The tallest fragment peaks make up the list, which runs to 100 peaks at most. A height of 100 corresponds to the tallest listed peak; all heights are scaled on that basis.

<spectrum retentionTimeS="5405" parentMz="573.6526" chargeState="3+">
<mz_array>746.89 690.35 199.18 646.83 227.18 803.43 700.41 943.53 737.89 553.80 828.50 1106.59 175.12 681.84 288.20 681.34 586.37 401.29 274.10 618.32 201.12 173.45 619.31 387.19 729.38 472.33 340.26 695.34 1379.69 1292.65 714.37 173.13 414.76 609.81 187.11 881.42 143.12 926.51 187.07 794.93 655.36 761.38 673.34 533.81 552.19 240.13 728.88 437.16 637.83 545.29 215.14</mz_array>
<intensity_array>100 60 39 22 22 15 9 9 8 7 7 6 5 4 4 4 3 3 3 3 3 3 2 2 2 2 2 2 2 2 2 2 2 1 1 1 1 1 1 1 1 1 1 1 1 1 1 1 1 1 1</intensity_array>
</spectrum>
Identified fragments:
* 175.12 = y1 +R
* 288.20 = y2 +L
* 401.29 = y3 +I
* 472.33 = y4 +A
* 586.37 = y5 +N
* 700.41 = y6 +N
* 828.50 = y7 +K
* 414.76 = y7++
* 943.53 = y8 +D
* 1106.59 = y9 +Y
* 553.80 = y9++
* 618.32 = y10++ +E
* 1292.65 = y11 +G
* 646.83 = y11++
* 1379.69 = y12 +S
* 690.35 = y12++
* 746.89 = y13++ +L
* 803.43 = y14++ +L
* 227.18 = b2 +LL
* 340.26 = b3 +L
* 926.51 = y8-NH3
* 545.29 = y9-NH3++
* 609.81 = y10-NH3++
* 637.83 = y11-H2O++
* 681.34 = y12-H2O++
* 681.84 = y12-NH3++
* 737.89 = y13-H2O++
* 794.93 = y14-NH3++
* 199.18 = a2
* 173.13 = int LS-CO
* 187.07 = int GE
* 201.12 = int LS
* 274.10 = int SGE
* 387.19 = int LSGE
Candidates:
* LLLSGEYDKNNAILR [firm]
Modified residues: none | Molecular formula: C76H127N21O24 | Theoretical neutral mass: 1717.9363 Da | Error: -0.2 ppm | Share of listed intensity explained: 94% | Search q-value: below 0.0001 | Protein's organism: [Clostridium] asparagiforme

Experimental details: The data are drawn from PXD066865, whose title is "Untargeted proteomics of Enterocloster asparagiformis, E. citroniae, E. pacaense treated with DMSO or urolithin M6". Experimental condition: material: cell lysate; treatment: vehicle (DMSO); time: 4 h. Proteins were digested with trypsin. Instrument used: Orbitrap Fusion.